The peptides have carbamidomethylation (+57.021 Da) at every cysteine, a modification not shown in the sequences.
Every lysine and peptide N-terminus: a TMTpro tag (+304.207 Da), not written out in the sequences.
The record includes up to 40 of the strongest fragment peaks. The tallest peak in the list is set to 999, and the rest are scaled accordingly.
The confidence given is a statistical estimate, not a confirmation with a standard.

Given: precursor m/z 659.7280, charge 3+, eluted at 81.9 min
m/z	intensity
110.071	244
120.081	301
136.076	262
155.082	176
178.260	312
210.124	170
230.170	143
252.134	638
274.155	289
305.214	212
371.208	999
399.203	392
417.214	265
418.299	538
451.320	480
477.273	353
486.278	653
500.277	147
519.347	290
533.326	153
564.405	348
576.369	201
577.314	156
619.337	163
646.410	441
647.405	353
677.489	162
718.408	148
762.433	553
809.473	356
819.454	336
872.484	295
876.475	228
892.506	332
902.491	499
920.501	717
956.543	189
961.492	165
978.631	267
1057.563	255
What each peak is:
immonium F 120.081
int(PPG) 252.134
tag ion 305.214
int(PPGF) 399.203
b1 418.299
y1 451.320
b2 519.347
y2 564.405
b3 576.369
b4 647.405
y3 677.489
b5 762.433
b6 819.454
b7 902.491
y6 978.631
Match: LTGADGT(-18.01)PPGFLLK, 65% / none of these, 35%

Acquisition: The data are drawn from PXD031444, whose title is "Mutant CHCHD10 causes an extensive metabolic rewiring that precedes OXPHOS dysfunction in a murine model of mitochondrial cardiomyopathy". organism=Mus musculus. Protease: trypsin. How were the spectra acquired? On Orbitrap Fusion Lumos, using HCD.